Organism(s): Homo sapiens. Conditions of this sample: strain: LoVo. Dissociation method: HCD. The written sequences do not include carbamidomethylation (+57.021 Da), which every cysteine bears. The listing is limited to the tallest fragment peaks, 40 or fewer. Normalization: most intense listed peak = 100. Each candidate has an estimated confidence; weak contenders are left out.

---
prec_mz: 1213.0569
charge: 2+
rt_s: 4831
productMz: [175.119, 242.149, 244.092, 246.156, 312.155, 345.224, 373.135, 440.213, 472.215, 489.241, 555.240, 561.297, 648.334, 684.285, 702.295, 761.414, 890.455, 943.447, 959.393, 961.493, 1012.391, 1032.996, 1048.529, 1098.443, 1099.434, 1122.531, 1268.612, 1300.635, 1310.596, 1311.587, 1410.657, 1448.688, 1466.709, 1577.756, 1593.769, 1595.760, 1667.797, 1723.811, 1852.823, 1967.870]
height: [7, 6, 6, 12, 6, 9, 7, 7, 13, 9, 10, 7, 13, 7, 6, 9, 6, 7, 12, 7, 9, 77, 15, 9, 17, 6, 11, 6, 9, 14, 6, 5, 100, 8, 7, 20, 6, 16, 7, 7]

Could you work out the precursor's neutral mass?
First m/z − 1.00728, then × 2: 2424.099 Da.

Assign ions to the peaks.
175.119: y1 +R
345.224: y3 +GI
561.297: y5 +SE
648.334: y6 +S
761.414: y7 +L
890.455: y8 +E
961.493: y9 +A
1048.529: y10 +S
1268.612: y12 +GY
1466.709: y14 +PT
1595.760: y15 +E
1723.811: y17 +GA
1967.870: y19 +DE
702.295: b6
959.393: b9 +GAE
1448.688: y14-H2O
1577.756: y15-H2O
312.155: b3-H2O
440.213: b4-H2O
555.240: b5-H2O
684.285: b6-H2O
242.149: internal-LQ
244.092: internal-QD
373.135: internal-QDE

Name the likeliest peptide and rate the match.
1. ESLQDEGAEPTGYSAELSSEGIR (confidence 99%)

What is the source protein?
Ezrin (EZR, P15311), residues 487 to 509.

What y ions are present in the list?
y1, y3, y5, y6, y7, y8, y9, y10, y12, y14, y15, y17 and y19.